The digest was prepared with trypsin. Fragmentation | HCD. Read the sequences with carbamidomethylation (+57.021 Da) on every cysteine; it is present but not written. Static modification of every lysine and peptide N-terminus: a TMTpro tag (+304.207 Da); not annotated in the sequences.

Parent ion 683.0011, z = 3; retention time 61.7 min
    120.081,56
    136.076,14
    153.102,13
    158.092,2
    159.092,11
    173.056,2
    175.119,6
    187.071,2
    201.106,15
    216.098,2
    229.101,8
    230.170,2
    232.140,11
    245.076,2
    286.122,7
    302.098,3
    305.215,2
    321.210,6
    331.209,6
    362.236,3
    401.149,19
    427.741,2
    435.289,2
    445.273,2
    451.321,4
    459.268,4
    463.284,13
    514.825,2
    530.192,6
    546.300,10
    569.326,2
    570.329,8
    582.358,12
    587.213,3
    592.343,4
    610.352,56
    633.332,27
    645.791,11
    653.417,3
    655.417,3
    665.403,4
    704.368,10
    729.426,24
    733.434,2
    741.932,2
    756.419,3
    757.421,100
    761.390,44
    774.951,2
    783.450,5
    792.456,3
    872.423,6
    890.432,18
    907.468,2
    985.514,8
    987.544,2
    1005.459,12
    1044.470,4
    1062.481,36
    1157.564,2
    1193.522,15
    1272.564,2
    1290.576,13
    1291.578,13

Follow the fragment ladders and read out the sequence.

The precursor at m/z 683.0011 with charge 3+ has a neutral mass of 2045.981 Da.

Series: y; read from: C-terminus; start: water plus a proton (19.018):
y1 175.119: +156.101 = R
y2 232.140: +57.021 = G
y3 331.209: +99.069 = V
y4 459.268: +128.059 = Q
y5 546.300: +87.032 = S
y6 633.332: +87.032 = S
y7 704.368: +71.036 = A
y8 761.390: +57.022 = G
y9 890.432: +129.042 = E
y10 1005.459: +115.027 = D
y11 1062.481: +57.022 = G
y12 1193.522: +131.041 = M
y13 1290.576: +97.054 = P
Taking the last y ion from MH+ leaves 756.41 = a stretch of undetermined residues

Beginning at a proton (1.007), read the b ions from the N-terminus:
b1 362.236: +361.229 = G with the terminal +304.21
b2 463.284: +101.048 = T
b3 610.352: +147.068 = F
b4 757.421: +147.069 = F
b6 985.514: +228.093 = perhaps D + L/I, or E + V, or M + P, or N + N (order unknown)
b8 1157.564: +172.050 = perhaps D + G (order unknown)

The matched sequence, GTFFPMGDEGASSQVGR, has a theoretical mass of 2045.980 Da.

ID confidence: confident
Assignments: 175.12 (y1 +R), 232.14 (y2 +G), 331.21 (y3 +V), 459.27 (y4 +Q), 546.30 (y5 +S), 633.33 (y6 +S), 704.37 (y7 +A), 761.39 (y8 +G), 890.43 (y9 +E), 1005.46 (y10 +D), 1062.48 (y11 +G), 1193.52 (y12 +M), 1290.58 (y13 +P), 645.79 (y13++), 362.24 (b1 +G), 463.28 (b2 +T), 610.35 (b3 +F), 757.42 (b4 +F), 985.51 (b6 +PM), 1157.56 (b8 +GD), 158.09 (y1-NH3), 872.42 (y9-H2O), 1044.47 (y11-H2O), 1272.56 (y13-H2O), 445.27 (b2-H2O), 592.34 (b3-H2O), 435.29 (a2), 582.36 (a3), 729.43 (a4), 173.06 (internal GD), 187.07 (internal EG), 201.11 (internal PM-CO), 216.10 (internal SQ), 229.10 (internal PM), 245.08 (internal DE), 286.12 (internal PMG), 302.10 (internal GDE), 401.15 (internal PMGD), 530.19 (internal PMGDE), 587.21 (internal PMGDEG), 120.08 (immonium F), 305.22 (cleaved tag), 1291.58 (y13 isotope)